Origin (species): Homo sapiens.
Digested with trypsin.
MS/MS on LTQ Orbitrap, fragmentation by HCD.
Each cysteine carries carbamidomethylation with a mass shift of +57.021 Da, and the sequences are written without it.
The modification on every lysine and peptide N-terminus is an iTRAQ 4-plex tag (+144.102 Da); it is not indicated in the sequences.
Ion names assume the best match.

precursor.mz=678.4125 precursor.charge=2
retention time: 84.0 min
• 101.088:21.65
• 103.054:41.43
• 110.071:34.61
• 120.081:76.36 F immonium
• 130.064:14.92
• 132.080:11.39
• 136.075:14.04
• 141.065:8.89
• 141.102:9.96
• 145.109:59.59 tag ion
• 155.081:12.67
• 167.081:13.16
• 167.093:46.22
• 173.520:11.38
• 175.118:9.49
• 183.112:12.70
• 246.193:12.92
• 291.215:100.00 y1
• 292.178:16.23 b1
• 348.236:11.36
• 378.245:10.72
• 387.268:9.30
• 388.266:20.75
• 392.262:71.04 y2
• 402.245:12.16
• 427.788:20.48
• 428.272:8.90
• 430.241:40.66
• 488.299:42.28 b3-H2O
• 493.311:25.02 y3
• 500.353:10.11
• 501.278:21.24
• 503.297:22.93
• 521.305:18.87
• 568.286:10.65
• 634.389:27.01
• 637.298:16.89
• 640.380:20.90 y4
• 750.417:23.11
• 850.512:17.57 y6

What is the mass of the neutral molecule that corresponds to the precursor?
1354.810 Da = 2 × (m/z − 1.00728).

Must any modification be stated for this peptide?
None.

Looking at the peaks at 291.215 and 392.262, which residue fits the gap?
Delta = 101.047; match: threonine (T) (residue mass 101.048).

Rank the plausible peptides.
FLTPLFTTK, 99%

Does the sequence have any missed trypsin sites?
Count: 0.

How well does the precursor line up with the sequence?
Error 0.0 ppm vs. calculated m/z 678.4125.